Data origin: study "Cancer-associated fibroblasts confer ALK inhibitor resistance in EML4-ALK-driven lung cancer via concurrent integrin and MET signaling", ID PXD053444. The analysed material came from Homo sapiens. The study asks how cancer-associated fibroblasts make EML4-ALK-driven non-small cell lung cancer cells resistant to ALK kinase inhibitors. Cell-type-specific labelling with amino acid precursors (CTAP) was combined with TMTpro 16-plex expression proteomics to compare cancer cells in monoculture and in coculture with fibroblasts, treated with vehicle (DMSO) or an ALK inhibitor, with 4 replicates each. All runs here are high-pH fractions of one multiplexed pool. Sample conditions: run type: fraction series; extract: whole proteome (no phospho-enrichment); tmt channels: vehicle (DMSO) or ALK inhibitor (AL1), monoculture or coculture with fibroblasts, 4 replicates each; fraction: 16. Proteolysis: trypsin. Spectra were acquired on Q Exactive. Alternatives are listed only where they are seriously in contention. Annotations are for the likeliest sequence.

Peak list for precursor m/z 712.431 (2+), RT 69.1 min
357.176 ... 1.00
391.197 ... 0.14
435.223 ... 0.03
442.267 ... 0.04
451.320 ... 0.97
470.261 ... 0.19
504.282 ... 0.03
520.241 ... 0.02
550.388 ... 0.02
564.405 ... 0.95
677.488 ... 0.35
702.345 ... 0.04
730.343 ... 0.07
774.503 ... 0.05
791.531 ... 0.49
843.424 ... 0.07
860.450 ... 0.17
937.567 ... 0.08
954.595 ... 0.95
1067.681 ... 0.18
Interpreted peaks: 451.320 = y1 +K[+304.2071], 564.405 = y2 +L, 677.488 = y3 +L, 791.531 = y4 +N, 954.595 = y5 +Y, 1067.681 = y6 +I, 357.176 = b3 +DQL, 470.261 = b4 +I, 860.450 = b7 +YNL, 774.503 = y4-NH3, 937.567 = y5-NH3, 730.343 = b6-NH3, 843.424 = b7-NH3, 442.267 = a4, 391.197 = int(IYN), 504.282 = int(LIYN)
Candidate: DQLIYNLLK[+304.2071], probability 0.99
Calculated mass: 1422.8407 Da
Bonds covered: 6 of 8
Protein match: L-lactate dehydrogenase A chain (LDHA, P00338)
Protein positions: 6-14
Taxon: Homo sapiens